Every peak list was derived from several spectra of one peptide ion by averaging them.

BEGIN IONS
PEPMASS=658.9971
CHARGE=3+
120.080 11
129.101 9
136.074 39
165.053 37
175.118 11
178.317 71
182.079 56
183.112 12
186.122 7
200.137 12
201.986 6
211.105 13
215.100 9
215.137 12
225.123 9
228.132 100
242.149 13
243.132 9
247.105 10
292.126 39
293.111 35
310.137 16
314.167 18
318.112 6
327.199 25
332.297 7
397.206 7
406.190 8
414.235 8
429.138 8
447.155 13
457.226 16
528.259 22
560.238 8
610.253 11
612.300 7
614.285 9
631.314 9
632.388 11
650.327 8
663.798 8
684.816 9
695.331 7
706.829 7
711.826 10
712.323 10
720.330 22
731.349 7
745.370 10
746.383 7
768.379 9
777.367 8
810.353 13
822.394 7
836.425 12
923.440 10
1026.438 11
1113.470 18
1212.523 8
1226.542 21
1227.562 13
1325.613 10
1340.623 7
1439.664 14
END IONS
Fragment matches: y1 +Y (182.079), y2 +Q (310.137), b2 +LN (228.132), b3 +V (327.199), b4 +S (414.235), b7 +SET (731.349), b13^2+ (684.816), b14 +A (1439.664), b14^2+ (720.330), y2-18 (292.126), y2-17 (293.111), y3-17 (406.190), b2-17 (211.105), b4-17 (397.206), b6-18 (612.300), b14-17^2+ (711.826), a2 (200.137), int VD (215.100), int LQ (242.149), Imm-Y (136.074), b14-17^2+ M+1 (712.323)
Peptide: LNVSSETVDASHQALLQY - 0.90
Intensity explained: 46%; From protein: Protein TraE (traE, P08322); Protein's organism: Escherichia coli; Order taken from the database: L1-N2, S5-T7, V8-Q13

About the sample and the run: The sample was obtained from Escherichia coli. Fragmentation by HCD.